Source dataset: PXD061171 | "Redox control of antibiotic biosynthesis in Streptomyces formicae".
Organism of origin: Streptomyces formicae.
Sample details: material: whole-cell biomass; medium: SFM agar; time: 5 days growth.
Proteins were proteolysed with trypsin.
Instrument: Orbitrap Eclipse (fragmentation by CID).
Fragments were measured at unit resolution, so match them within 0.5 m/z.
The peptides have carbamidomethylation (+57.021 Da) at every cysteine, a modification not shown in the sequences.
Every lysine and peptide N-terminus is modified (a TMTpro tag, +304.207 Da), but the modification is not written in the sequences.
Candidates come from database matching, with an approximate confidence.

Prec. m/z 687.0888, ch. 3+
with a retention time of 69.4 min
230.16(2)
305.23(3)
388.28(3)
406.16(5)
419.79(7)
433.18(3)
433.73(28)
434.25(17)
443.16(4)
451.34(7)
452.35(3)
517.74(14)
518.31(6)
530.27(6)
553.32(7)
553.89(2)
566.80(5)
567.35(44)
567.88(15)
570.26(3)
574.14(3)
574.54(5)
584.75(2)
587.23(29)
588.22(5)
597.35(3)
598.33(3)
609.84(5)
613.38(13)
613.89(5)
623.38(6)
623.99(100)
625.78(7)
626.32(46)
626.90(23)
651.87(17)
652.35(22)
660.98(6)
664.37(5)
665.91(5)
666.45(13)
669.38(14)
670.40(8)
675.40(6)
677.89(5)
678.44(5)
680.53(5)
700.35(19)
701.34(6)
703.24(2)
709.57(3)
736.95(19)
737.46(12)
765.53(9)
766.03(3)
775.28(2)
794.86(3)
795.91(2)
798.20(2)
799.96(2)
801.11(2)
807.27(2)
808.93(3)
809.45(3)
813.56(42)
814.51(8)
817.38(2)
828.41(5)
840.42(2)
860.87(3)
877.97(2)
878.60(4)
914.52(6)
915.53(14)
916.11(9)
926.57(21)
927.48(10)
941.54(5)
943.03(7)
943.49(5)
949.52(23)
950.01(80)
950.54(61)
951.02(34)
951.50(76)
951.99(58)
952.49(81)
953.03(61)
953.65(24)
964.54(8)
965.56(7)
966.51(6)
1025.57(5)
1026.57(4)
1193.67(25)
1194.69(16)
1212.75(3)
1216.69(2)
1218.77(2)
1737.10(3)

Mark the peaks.
443.16 y(4)+
530.27 y(5)+ +S
587.23 y(6)+ +G
700.35 y(7)+ +L
926.57 y(9)+ +II
1025.57 y(10)+ +V
1193.67 y(12)+ +PA
597.35 y(12)++
434.25 b(1)+ +E
433.73 b(2)++ +K
517.74 b(4)++ +PA
567.35 b(5)++ +V
623.99 b(6)++ +I
680.53 b(7)++ +I
736.95 b(8)++ +L
765.53 b(9)++ +G
808.93 b(10)++ +S
943.03 b(13)++ +GPN
570.26 y(6)-NH3+
406.16 a(1)+
1218.77 a(6)+
813.56 y(13)++ or y(8)+
588.22 y(6)+ 13C
701.34 y(7)+ 13C
927.48 y(9)+ 13C
1026.57 y(10)+ 13C
1194.69 y(12)+ 13C

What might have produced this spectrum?
1. EKPAVIILGSGPNR	99%

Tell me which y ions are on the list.
y4, y5, y6, y7, y9, y10 and y12.

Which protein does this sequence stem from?
Carbamoyl phosphate synthase large chain (carB, A0A291Q485), residues 557 to 570.

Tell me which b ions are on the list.
b1, b2, b4, b5, b6, b7, b8, b9, b10 and b13.

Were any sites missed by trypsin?
No site was missed.